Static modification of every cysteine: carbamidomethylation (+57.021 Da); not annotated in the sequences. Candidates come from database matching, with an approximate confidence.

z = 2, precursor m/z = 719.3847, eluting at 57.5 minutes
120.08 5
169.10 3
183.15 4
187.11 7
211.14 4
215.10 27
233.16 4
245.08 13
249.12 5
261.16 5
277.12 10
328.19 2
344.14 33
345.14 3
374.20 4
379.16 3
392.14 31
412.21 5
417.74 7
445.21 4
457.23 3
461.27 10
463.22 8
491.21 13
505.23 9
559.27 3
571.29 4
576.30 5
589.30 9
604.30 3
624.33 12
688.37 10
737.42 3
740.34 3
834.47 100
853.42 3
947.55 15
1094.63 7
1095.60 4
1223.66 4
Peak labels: [(461.27, "y4"), (624.33, "y5 +Y"), (737.42, "y6 +I"), (834.47, "y7 +P"), (417.74, "y7 2+"), (947.55, "y8 +L"), (1094.63, "y9 +F"), (1223.66, "y10 +E"), (215.10, "b2 +VD"), (344.14, "b3 +E"), (491.21, "b4 +F"), (604.30, "b5 +L"), (187.11, "a2"), (463.22, "a4"), (576.30, "a5"), (183.15, "internal-LP-CO"), (211.14, "internal-LP"), (233.16, "internal-FL-CO"), (245.08, "internal-DE"), (249.12, "internal-EF-CO"), (261.16, "internal-FL"), (277.12, "internal-EF"), (379.16, "internal-YSQ"), (392.14, "internal-DEF"), (505.23, "internal-DEFL"), (589.30, "internal-PIYSQ"), (688.37, "internal-PIYSQV"), (120.08, "immonium F")]
Peptide call: VDEFLPIYSQVK
Probability correct: 0.99
Formula: C68H104N14O20 | Calculated mass: 1436.7551 Da | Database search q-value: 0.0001 | Protein: Myosin light chain alkali (PSYICH_LOCUS12988, A0A9P0GK47) | Position in protein: 64-75 | Observed mass: 1436.755 Da | Order not fixed by the main ion series: V1-D2, S9-K12

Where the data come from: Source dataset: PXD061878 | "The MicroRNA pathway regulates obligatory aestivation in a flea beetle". The sample was prepared from Psylliodes chrysocephalus. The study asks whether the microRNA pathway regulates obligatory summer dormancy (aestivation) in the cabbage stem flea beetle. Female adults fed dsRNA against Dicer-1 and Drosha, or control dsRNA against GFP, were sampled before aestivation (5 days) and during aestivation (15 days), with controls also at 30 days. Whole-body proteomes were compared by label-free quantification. The sample: material: whole body, adult females (pool of 4). Peptides were generated by digestion with trypsin. Precursors were fragmented using HCD; instrument: Q Exactive.